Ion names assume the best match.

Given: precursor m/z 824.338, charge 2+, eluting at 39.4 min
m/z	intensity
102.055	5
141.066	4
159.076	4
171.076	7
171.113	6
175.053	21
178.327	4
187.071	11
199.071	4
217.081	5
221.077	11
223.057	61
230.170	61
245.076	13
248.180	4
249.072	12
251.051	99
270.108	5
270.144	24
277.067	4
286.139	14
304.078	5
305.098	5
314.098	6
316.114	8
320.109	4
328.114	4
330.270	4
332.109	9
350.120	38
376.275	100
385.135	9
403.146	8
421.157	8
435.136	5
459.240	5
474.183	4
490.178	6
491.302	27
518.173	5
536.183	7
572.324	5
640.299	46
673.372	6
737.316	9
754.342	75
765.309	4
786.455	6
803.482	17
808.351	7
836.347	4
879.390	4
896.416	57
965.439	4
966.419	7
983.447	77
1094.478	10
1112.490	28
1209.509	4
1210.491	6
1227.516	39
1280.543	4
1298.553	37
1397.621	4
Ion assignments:
- 376.275: y1 +K(tmt)
- 491.302: y2 +D
- 640.299: y3 +C(mmts)
- 754.342: y4 +N
- 896.416: y6 +AA
- 983.447: y7 +S
- 1112.490: y8 +E
- 1227.516: y9 +D
- 1298.553: y10 +A
- 1397.621: y11 +V
- 251.051: b2 +TC(mmts)
- 350.120: b3 +V
- 421.157: b4 +A
- 536.183: b5 +D
- 737.316: y4-NH3
- 808.351: y5-NH3
- 879.390: y6-NH3
- 965.439: y7-H2O
- 966.419: y7-NH3
- 1094.478: y8-H2O
- 1209.509: y9-H2O
- 1210.491: y9-NH3
- 1280.543: y10-H2O
- 332.109: b3-H2O
- 403.146: b4-H2O
- 518.173: b5-H2O
- 223.057: a2
- 141.066: internal-SA-H2O
- 159.076: internal-SA
- 171.113: internal-VA
- 187.071: internal-AD
- 199.071: internal-ES-H2O
- 217.081: internal-ES
- 221.077: internal-C(mmts)V-CO
- 245.076: internal-DE
- 249.072: internal-C(mmts)V
- 286.139: internal-VAD
- 316.114: internal-ADE
- 320.109: internal-C(mmts)VA
- 435.136: internal-C(mmts)VAD
- 102.055: Imm-E
- 230.170: intact tag
Top candidate: TC(mmts)VADESAANC(mmts)DK(tmt) (very high)
Calculated mass: 1646.6611 Da
Backbone bonds with an ion: 10 of 12
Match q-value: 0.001
Protein: Albumin (Alb, P07724)
Order taken from the database: T1-C2

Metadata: The sample material stems from Mus musculus. Experimental condition: strain: C57BL/6J; material: quadriceps muscle; extract: TiO2 phosphopeptide enrichment (acetyl-lysine flow-through); sex: female; mixed groups: young, aged, aged + Corylin, pooled reference. Enzyme: trypsin. Spectrometer: Orbitrap Fusion Lumos.